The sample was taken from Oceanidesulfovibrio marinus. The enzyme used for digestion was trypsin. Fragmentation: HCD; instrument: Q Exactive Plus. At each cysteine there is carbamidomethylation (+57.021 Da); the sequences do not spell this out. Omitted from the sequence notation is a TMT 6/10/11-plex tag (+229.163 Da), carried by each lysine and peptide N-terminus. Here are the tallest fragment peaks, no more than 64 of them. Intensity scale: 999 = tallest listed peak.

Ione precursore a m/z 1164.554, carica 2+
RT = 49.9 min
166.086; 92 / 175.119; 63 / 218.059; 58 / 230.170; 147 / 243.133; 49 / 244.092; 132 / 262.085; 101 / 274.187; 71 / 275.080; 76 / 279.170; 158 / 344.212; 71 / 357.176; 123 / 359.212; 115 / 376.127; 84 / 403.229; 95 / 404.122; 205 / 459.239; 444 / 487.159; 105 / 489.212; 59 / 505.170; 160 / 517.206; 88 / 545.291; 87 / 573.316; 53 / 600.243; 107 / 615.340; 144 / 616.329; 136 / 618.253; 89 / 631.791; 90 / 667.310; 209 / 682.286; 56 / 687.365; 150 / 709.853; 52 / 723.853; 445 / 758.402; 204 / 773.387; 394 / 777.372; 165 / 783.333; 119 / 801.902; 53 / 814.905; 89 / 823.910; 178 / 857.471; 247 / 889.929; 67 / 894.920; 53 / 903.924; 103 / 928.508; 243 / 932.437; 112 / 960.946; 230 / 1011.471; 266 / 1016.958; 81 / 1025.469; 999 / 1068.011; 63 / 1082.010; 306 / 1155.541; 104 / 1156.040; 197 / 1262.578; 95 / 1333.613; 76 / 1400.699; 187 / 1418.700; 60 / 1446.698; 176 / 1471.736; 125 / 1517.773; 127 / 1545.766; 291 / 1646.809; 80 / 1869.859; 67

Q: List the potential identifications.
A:
* NDRPNFCEALVTCGGELF (prob. 99%)

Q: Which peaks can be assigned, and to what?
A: 166.09 y1 +F; 279.17 y2 +L; 682.29 y6; 783.33 y7 +T; 1869.86 y16; 344.21 b1 +N; 459.24 b2 +D; 615.34 b3 +R; 1262.58 b8; 1333.61 b9 +A; 667.31 b9²⁺; 1446.70 b10 +L; 723.85 b10²⁺; 1545.77 b11 +V; 773.39 b11²⁺; 1646.81 b12 +T; 823.91 b12²⁺; 903.92 b13²⁺ +C; 932.44 b14²⁺ +G; 960.95 b15²⁺ +G; 1025.47 b16²⁺ +E; 1082.01 b17²⁺ +L; 814.91 b12-H2O²⁺; 894.92 b13-H2O²⁺; 1016.96 b16-NH3²⁺; 1418.70 a10; 1517.77 a11; 1155.54 prec-H2O²⁺; 1156.04 prec-NH3²⁺; 218.06 int(CG); 243.13 int(EL); 244.09 int(GGE); 262.09 int(TC); 275.08 int(CGG); 357.18 int(GGEL); 376.13 int(TCGG); 404.12 int(CGGE); 230.17 cleaved tag

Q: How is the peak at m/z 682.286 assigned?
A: m/z 682.286 is labelled y6, which refers to the last 6 residues (CGGELF), charge 1+.

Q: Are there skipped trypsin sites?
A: Missed sites: 0.

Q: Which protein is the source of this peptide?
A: 2-oxoacid ferredoxin oxidoreductase (DQK91_21480, A0A6P1ZBS4), residues 248 to 265 (other genes whose proteins hold it: 1).